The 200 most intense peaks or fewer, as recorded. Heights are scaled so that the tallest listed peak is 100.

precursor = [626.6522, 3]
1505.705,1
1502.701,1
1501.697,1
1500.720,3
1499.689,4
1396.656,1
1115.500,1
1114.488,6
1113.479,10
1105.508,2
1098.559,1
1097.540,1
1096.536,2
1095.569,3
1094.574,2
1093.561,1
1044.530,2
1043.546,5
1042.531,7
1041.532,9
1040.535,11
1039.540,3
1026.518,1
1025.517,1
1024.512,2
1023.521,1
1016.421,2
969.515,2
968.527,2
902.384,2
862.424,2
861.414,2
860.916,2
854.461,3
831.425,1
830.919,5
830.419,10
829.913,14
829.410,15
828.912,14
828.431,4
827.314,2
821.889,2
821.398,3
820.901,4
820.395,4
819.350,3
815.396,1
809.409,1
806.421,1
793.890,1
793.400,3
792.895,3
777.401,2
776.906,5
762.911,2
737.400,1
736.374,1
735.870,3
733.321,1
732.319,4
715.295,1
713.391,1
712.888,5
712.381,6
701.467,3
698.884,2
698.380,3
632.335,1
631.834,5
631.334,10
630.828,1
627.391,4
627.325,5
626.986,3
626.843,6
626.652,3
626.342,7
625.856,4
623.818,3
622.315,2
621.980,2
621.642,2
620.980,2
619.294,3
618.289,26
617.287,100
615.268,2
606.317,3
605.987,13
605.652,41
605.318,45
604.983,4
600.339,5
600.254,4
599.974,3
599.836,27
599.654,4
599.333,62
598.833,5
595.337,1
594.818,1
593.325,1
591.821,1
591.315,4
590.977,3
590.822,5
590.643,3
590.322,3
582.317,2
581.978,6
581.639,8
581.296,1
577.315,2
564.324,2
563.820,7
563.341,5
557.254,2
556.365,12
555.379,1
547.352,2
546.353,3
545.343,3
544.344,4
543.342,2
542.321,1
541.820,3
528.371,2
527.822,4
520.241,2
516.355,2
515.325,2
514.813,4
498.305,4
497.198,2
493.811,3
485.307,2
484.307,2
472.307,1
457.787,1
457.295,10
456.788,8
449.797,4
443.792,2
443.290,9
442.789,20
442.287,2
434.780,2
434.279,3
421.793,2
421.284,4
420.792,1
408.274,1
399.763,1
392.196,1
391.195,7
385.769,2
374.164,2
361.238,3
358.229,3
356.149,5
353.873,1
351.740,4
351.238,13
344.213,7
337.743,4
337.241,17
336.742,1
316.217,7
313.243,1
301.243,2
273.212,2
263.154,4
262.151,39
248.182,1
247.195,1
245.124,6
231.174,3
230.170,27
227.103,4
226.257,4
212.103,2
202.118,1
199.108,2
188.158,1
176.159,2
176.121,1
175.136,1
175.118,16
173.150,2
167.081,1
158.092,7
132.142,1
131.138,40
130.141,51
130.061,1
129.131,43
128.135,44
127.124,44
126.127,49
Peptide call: (tmt)-NK(tmt)PNM(ox)SDPEESR (prob. 0.99)
PTMs: a TMT 6/10/11-plex tag on the N-terminus, a TMT 6/10/11-plex tag on K2 and oxidation on M5
Calculated monoisotopic mass: 1876.9355 Da
Mass error: -0.4 ppm
Matched intensity: 56%
Source protein: Condensin complex subunit 1 (NCAPD2, Q15021)
Location: 598-609
Organism: Homo sapiens
Interpreted peaks: 126.127: reporter ion | 127.124: reporter ion | 128.135: reporter ion | 129.131: reporter ion | 130.141: reporter ion | 131.138: reporter ion | 132.142: reporter ion M+1 | 158.092: y1-NH3 | 175.118: y1 | 176.121: y1 M+1 | 230.170: whole tag | 231.174: whole tag M+1 | 245.124: y2-NH3 | 262.151: y2 | 263.154: y2 M+1 | 316.217: a1 | 344.213: b1 | 351.238: b2++ | 351.740: b2++ M+1 | 374.164: y3-NH3 | 391.195: y3 | 392.196: y3 M+1 | 399.763: b3++ | 456.788: b4++ | 520.241: y4 | 600.254: y5-NH3 | 605.318: parent-CH4SO+++ | 605.652: parent-CH4SO+++ M+1 | 605.987: parent-CH4SO+++ M+2 | 606.317: parent-CH4SO+++ M+3 | 617.287: y5 | 618.289: y5 M+1 | 619.294: y5 M+2 | 620.980: parent-NH3+++ | 626.652: parent+++ | 626.986: parent+++ M+1 | 627.325: parent+++ M+2 | 631.334: b7++ | 631.834: b7++ M+1 | 632.335: b7++ M+2 | 701.467: b2 | 715.295: y6-NH3 | 732.319: y6 | 733.321: y6 M+1 | 735.870: b9-NH3++ | 736.374: b9-NH3++ M+1 | 819.350: y7 | 902.384: y8-CH4SO | 1016.421: y9-CH4SO | 1113.479: y10-CH4SO | 1114.488: y10-CH4SO M+1 | 1115.500: y10-CH4SO M+2

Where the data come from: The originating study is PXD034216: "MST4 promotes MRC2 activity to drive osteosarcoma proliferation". Species: Homo sapiens. Conditions of this sample: strain: SaOS-2; material: osteosarcoma cells; tmt mix: MST4 overexpression and empty vector control, three replicates each. The digestion used trypsin. Instrument = Orbitrap Fusion; fragmentation = HCD.